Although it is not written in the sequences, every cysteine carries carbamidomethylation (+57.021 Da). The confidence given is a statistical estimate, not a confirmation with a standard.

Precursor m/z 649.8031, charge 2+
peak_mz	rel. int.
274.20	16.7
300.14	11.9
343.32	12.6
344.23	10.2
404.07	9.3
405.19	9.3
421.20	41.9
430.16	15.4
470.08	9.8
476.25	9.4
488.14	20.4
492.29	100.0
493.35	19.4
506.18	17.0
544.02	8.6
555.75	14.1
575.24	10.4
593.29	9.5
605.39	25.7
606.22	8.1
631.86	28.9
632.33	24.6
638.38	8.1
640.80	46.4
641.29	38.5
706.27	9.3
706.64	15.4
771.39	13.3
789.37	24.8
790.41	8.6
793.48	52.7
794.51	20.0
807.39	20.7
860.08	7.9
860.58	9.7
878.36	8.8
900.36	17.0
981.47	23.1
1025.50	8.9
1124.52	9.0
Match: STEGMSTIAM(ox)VR - secure, 99%
Modified residues: oxidation on M10
Chemical formula: C51H91N15O20S2
Calculated monoisotopic mass: 1297.6006 Da
Share of listed intensity explained: 68%
Cleavages seen: 9 of 11
Taxon: Prymnesium parvum
Labelled peaks: y4 492.29, y7 793.48, p-H2O(2+) 640.80, y3 421.20, y5 605.39, b8-H2O 789.37, y9 981.47, b8 807.39, b5-H2O 488.14, y7+i 794.51, y4+i 493.35, b5 506.18, y2 274.20, y10(2+) 555.75, b3-H2O 300.14, b6-H2O 575.24, b6 593.29, y6 706.27, b11 1124.52, b10 1025.50, b9 878.36, b8-H2O+i 790.41, y5+i 606.22

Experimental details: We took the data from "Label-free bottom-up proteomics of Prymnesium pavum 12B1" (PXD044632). Organism: Prymnesium parvum. Conditions of this sample: strain: 12B1; material: lyophilized cell pellet; extract: tryptic peptides (urea/SDS lysate). Proteins were digested with trypsin. Fragment spectra were generated by CID and measured on Orbitrap Fusion. Fragments were measured at unit resolution, so match them within 0.5 m/z.